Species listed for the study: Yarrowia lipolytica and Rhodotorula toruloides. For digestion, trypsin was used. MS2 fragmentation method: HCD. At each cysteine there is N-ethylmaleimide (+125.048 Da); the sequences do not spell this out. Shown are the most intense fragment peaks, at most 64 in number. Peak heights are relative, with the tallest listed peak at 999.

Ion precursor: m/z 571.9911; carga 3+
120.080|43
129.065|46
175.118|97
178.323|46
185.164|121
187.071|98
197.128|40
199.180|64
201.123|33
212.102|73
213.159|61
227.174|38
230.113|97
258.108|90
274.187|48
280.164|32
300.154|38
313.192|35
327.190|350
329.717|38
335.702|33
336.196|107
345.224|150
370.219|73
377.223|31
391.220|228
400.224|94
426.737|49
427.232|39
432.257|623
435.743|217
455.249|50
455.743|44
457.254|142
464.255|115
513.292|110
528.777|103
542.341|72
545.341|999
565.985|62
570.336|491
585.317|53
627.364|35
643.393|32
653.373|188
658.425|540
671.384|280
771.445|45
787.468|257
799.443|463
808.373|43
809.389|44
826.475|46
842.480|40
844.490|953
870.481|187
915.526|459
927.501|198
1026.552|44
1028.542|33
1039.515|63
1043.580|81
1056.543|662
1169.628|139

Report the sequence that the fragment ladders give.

With m/z 571.9911 and charge 3+, the precursor has a neutral mass of 1712.951 Da.

y series, C-terminal end first, starting from the mass of water plus a proton (19.018):
y1 175.118: +156.100 = R
y2 274.187: +99.069 = V
y3 345.224: +71.037 = A
y4 432.257: +87.033 = S
y5 545.341: +113.084 = L/I
y6 658.425: +113.084 = L/I
y7 787.468: +129.043 = E
y8 844.490: +57.022 = G
y9 915.526: +71.036 = A
y10 1043.580: +128.054 = Q
From: last y ion; to: whole peptide (MH+); difference: 670.38 = a gap of unknown composition

Take a proton (1.007) as the start and read the b series from the N-terminus:
b? 370.219: +369.212 = a gap of unknown composition
b? 457.254: +87.035 = S
b? 570.336: +113.082 = L/I
b? 671.384: +101.048 = T
b? 799.443: +128.059 = Q
b? 870.481: +71.038 = A
b? 927.501: +57.020 = G
b? 1056.543: +129.042 = E
b? 1169.628: +113.085 = L/I

Reading, N- to C-terminus: [369.212 Da]SLTQAGELLSAVR (unresolved stretches are given as masses). I and L are not distinguished.

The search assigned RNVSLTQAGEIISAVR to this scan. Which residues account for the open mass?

RNV accounts for the 369.212 gap (calc. 369.212).
Calculated mass 1712.953 Da; observed 1712.951 Da.

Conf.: very high, 99%
Annotated peaks: 129.065 is AG internal, 175.118 is y1, 187.071 is GE internal, 199.180 is II-CO internal, 201.123 is SL internal, 212.102 is TQ-H2O internal, 227.174 is II internal, 230.113 is TQ internal, 258.108 is AGE internal, 274.187 is y2, 300.154 is GEI internal, 327.190 is b6-H2O^2, 329.717 is y6^2, 336.196 is b6^2, 345.224 is y3, 370.219 is b3, 391.220 is b7-H2O^2, 400.224 is b7^2, 426.737 is b8-H2O^2, 427.232 is b8-NH3^2, 432.257 is y4, 435.743 is b8^2, 455.249 is b9-H2O^2, 455.743 is b9-NH3^2, 457.254 is b4, 464.255 is b9^2, 513.292 is y10-H2O^2, 528.777 is b10^2, 542.341 is a5, 545.341 is y5, 565.985 is precursor-H2O^3, 570.336 is b5, 585.317 is b11^2, 643.393 is a6, 653.373 is b6-H2O, 658.425 is y6, 671.384 is b6, 771.445 is a7, 787.468 is y7, 799.443 is b7, 826.475 is y8-H2O, 842.480 is a8, 844.490 is y8, 870.481 is b8, 915.526 is y9, 927.501 is b9, 1026.552 is y10-NH3, 1028.542 is a10, 1039.515 is b10-NH3, 1043.580 is y10, 1056.543 is b10, 1169.628 is b11